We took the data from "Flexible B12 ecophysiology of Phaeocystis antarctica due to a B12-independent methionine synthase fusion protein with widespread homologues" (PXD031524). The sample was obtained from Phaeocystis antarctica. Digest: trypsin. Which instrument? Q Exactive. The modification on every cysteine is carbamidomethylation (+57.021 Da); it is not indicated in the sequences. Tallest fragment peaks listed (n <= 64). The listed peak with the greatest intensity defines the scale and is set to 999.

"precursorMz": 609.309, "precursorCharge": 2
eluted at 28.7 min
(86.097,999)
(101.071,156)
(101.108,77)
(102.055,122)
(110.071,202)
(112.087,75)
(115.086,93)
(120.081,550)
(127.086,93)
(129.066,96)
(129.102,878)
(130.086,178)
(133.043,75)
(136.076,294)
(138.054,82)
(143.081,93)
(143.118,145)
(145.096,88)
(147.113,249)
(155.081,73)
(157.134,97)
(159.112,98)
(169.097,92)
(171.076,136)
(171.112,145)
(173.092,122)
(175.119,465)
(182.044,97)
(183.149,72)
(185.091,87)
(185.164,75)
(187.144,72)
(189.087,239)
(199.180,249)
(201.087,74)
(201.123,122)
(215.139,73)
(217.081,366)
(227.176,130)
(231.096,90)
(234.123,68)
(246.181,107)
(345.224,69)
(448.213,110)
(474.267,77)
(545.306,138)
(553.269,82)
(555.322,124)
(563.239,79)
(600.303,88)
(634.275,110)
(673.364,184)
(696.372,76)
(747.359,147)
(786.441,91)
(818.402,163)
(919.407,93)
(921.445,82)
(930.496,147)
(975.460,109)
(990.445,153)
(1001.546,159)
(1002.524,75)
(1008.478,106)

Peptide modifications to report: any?
Modifications to report: none.

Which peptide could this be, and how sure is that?
SEAGSLQAEAVR [secure]

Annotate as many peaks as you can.
86.10: imm. L/I, 101.07: imm. Q, 102.06: imm. E, 112.09: imm. R-NH3, 175.12: y1, 189.09: a2, 217.08: b2, 345.22: y3, 474.27: y4, 545.31: y5, 600.30: precursor-H2O²⁺, 673.36: y6, 786.44: y7, 930.50: y9, 1001.55: y10

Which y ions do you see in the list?
y1, y3, y4, y5, y6, y7, y9 and y10.

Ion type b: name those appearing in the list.
b2.

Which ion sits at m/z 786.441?
m/z 786.441 is due to y7, that is, the last 7 residues (LQAEAVR), charge 1+.